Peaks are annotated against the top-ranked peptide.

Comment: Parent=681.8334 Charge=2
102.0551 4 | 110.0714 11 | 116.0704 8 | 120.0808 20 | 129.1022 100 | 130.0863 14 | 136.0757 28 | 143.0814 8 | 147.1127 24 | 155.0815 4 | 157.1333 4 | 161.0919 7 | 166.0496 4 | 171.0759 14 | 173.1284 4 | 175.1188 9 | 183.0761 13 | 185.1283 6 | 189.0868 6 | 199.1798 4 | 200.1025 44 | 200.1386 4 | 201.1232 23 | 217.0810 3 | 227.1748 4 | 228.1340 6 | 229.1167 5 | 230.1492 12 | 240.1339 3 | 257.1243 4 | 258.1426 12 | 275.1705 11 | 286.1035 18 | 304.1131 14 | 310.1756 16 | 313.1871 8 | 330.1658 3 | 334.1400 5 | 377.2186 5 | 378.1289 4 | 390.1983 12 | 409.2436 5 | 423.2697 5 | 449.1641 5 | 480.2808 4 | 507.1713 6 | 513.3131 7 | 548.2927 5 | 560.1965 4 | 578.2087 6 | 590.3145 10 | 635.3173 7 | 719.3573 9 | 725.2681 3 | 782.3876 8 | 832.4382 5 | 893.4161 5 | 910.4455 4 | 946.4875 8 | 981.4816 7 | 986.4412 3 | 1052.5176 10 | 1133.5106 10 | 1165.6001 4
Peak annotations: immonium E at 102.0551, immonium F at 120.0808, y1-H2O at 129.1022, y1-NH3 at 130.0863, immonium Y at 136.0757, y1 at 147.1127, b2 at 230.1492, y2 at 310.1756, DFA internal at 334.1400, b3 at 377.2186, DDF internal at 378.1289, y3 at 409.2436, DDFA internal at 449.1641, y4 at 480.2808, FEDD internal at 507.1713, y8 at 986.4412, y9 at 1133.5106
Peptide: TKFEDDFAVYK, probability 99%
Mods: none
Formula: C64H91N13O20

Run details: The biological material was derived from Schistosoma mansoni. Conditions of this sample: material: male head; time: adult, 45 days after mouse infection; sex: male. Cleavage enzyme: trypsin.